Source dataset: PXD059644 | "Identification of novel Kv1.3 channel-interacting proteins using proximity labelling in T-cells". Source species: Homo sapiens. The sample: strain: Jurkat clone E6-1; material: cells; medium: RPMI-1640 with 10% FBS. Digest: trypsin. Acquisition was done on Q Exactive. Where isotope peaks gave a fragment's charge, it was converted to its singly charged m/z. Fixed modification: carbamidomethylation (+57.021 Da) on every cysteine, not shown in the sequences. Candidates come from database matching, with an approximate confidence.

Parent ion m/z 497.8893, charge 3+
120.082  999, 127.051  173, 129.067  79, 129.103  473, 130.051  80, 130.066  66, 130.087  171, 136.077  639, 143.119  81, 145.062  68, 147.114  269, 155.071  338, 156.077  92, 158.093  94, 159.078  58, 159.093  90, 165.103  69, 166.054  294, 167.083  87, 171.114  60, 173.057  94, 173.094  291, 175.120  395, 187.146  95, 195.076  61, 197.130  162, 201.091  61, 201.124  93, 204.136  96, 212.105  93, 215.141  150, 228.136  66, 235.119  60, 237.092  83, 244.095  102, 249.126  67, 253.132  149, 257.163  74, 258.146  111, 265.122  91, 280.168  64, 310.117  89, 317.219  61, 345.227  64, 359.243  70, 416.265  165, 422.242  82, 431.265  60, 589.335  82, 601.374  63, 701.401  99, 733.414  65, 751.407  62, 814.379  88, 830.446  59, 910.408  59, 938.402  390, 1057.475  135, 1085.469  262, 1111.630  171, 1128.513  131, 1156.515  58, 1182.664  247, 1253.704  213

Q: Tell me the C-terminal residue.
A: The residue is methionine (M).

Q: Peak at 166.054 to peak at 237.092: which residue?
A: Peak-to-peak difference 71.038; matches alanine (A), residue mass 71.037.

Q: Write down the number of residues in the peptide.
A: 13 residues in total.

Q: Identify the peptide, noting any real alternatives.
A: DGHLDRDEFAVAM[Oxidation] (prob. 0.99)

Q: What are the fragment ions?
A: 166.054 is y1 | 237.092 is y2 | 173.057 is b2 | 310.117 is b3 | 212.105 is b4++ | 938.402 is b8 | 1085.469 is b9 | 1156.515 is b10 | 173.094 is y2-CH4SO | 145.062 is a2 | 910.408 is a8 | 1057.475 is a9 | 1128.513 is a10 | 120.082 is imm(F)

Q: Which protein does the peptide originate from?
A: Epidermal growth factor receptor substrate 15-like 1 (EPS15L1, Q9UBC2), residues 176 to 188.

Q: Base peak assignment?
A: m/z 120.082 is due to imm(F), that is, the immonium ion of phenylalanine.

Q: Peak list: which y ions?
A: y1 and y2.